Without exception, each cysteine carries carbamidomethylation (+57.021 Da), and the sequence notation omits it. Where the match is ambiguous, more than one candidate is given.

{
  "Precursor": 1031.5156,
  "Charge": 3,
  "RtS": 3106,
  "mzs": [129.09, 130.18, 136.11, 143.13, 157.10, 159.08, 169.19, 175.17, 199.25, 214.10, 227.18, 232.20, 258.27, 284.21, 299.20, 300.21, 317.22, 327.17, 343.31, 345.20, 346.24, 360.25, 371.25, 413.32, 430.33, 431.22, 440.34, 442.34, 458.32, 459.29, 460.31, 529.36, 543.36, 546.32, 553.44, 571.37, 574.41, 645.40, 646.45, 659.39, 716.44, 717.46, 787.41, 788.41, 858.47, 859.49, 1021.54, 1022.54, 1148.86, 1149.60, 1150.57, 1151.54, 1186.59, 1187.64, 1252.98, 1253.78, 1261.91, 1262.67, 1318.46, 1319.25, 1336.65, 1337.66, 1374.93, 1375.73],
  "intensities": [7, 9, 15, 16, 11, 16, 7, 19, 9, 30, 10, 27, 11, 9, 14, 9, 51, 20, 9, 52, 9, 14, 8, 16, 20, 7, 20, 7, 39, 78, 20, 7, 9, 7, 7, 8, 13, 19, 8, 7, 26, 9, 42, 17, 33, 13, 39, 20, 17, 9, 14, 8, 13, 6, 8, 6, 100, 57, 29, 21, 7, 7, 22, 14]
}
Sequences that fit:
#1 SSGIILPEYRLPTEAEWEYAAAADVGQR (prob. 99%)
Modifications: none; Chemical formula: C138H210N36O45; Theoretical neutral mass: 3091.5251 Da; Matched intensity: 74%; Backbone bonds with an ion: 16 of 27; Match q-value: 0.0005; Order not shown by the fragments: S1-G3, P7-E8, Y9-E16, G26-Q27
Peak assignments: imm. Y (136.11), b2-H2O or y1-H2O (157.10), imm. W (159.08), y1 (175.17), b3-H2O (214.10), b3 (232.20), a4 (317.22), b4-H2O (327.17), y3-NH3 (343.31), b4 (345.20), y3 (360.25), b5-H2O (440.34), y4-NH3 (442.34), b5 (458.32), y4 (459.29), y4 M+1 (460.31), a6 (543.36), b6-H2O (553.44), b6 (571.37), y5 (574.41), y6 (645.40), y6 M+1 (646.45), y7 (716.44), y7 M+1 (717.46), y8 (787.41), y8 M+1 (788.41), y9 (858.47), y9 M+1 (859.49), y10 (1021.54), y10 M+1 (1022.54), y20++ (1148.86), y11 (1150.57), y11 M+1 (1151.54), y22++ (1261.91), y23++ (1318.46), y12 (1336.65), y12 M+1 (1337.66), y24++ (1374.93)

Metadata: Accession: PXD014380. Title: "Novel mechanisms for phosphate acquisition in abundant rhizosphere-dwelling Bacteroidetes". This one is from Flavobacterium sp. 316. Sample details: strain: DSM2064 (UW101); treatment: phosphate replete; dose: 1.4 mM KH2PO4; medium: Minimal A medium with glucose. Enzyme: trypsin. Run on Orbitrap Fusion ETD. Fragment m/z values are accurate only to about 0.5.